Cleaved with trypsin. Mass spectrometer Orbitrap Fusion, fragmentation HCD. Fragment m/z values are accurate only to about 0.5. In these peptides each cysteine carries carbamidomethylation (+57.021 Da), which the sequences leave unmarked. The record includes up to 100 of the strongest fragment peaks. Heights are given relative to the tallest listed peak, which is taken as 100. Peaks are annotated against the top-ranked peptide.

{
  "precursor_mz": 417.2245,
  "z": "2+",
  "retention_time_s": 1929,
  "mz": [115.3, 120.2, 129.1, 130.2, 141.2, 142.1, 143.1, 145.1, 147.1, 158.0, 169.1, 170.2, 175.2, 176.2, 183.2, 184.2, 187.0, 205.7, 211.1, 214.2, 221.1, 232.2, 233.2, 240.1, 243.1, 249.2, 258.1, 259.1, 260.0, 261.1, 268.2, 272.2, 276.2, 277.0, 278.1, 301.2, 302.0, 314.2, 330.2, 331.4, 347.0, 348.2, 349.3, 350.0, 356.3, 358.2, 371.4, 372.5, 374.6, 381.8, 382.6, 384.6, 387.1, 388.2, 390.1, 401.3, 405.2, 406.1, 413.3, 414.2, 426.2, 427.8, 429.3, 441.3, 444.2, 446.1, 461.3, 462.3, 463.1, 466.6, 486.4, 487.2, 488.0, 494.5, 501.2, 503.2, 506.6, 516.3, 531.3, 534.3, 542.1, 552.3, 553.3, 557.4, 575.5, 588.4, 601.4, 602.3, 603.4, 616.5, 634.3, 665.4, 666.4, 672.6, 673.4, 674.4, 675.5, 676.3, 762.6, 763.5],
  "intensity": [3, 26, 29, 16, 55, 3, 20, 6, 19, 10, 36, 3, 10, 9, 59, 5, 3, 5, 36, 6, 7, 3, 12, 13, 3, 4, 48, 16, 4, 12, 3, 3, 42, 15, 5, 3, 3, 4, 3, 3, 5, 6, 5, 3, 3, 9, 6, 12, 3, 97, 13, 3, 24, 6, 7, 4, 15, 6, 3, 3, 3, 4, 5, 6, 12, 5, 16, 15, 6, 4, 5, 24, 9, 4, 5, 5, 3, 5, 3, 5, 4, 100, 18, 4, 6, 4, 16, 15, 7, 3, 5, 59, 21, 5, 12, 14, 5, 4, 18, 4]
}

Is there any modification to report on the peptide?
No modification to report.

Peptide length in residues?
A total of 7 residues.

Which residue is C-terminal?
Lysine, written K.

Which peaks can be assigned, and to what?
147.1 = y1 +K, 276.2 = y2 +E, 405.2 = y3 +E, 552.3 = y4 +F, 665.4 = y5 +L, 762.6 = y6 +P, 381.8 = y6^2+, 169.1 = b2 +AP, 429.3 = b4 +LF, 129.1 = y1-H2O, 258.1 = y2-H2O, 534.3 = y4-H2O, 141.2 = a2, 120.2 = imm. F, 406.1 = y3 13C, 553.3 = y4 13C, 666.4 = y5 13C, 763.5 = y6 13C

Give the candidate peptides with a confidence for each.
1. APLFEEK, probability 99%

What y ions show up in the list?
y1, y2, y3, y4, y5 and y6.

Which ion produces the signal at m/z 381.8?
m/z: 381.8 | Ion: y6^2+ | Description: the last 6 residues (PLFEEK), charge 2+

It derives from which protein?
Trigger factor (tig, A9W5F4), residues 417 to 423.

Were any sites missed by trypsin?
There are none.